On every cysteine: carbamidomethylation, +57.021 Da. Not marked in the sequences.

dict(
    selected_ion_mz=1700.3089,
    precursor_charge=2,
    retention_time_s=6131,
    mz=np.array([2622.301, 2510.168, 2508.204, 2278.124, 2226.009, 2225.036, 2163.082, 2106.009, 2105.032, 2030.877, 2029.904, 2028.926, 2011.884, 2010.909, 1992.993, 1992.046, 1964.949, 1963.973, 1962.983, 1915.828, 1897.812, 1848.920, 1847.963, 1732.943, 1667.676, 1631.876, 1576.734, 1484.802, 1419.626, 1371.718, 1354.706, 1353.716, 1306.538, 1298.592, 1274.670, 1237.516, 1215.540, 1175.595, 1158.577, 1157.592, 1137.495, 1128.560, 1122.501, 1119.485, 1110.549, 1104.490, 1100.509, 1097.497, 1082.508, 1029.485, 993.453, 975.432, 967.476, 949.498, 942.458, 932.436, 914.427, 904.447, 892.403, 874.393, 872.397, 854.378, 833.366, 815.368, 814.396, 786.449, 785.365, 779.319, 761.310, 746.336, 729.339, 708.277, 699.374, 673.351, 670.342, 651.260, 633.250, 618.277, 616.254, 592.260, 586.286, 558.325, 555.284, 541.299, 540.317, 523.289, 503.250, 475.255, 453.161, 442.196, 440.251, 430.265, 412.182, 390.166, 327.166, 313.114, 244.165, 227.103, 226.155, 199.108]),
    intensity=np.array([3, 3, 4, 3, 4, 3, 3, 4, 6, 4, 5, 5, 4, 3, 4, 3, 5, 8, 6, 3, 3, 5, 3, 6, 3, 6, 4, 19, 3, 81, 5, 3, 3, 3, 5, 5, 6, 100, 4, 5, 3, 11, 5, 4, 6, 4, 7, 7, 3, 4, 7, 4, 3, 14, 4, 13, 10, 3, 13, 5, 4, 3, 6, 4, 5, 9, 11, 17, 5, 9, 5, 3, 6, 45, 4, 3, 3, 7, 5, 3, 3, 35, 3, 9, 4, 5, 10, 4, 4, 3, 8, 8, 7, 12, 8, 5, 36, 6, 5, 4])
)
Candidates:
1. YSSDPTGALTEDSIDDTFLPVPEYIN(+0.98)QSVPK [firm, 99%]
Mods: deamidation on N26 | Error: +3.0 ppm | Intensity explained: 73% | Source protein: Epidermal growth factor receptor (EGFR, P00533) | Position in protein: 1069-1099 | Organism: Homo sapiens
Fragment annotation:
199.11: int. PT
226.16: y2-H2O
227.10: int. PE
244.17: y2
327.17: int. PTGA
390.17: int. PEY
430.27: y4
440.25: int. PTGAL
453.16: b4
503.25: int. PEYI
540.32: y5-H2O
541.30: y5-NH3
558.33: y5
586.29: int. PVPEY
618.28: int. PEYIN(+0.98)
633.25: b6-H2O
651.26: b6
673.35: y6
699.37: int. PVPEYI
708.28: b7
746.34: int. PEYIN(+0.98)Q
761.31: b8-H2O
779.32: b8
786.45: y7
874.39: b9-H2O
892.40: b9
949.50: y8
975.43: b10-H2O
993.45: b10
1104.49: b11-H2O
1122.50: b11
1157.59: y10-H2O
1158.58: y10-NH3
1175.60: y10
1237.52: b12
1274.67: y11
1306.54: b13-H2O
1353.72: y12-H2O
1354.71: y12-NH3
1371.72: y12
1419.63: b14-H2O
1484.80: y13
1631.88: y14
1667.68: b16
1732.94: y15
1847.96: y16
1897.81: b18-H2O
1915.83: b18
1962.98: y17
1963.97: y17 M+1
2010.91: b19-H2O
2028.93: b19
2163.08: y19
2225.04: b21
2278.12: y20
2508.20: y22

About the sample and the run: Taxon: Homo sapiens. Sample details: material: cells; genotype: wild type EGFR; extract: EGFR immunoprecipitate; method: AP-MS, Q Exactive. The proteins had been digested by trypsin. Fragmented by HCD.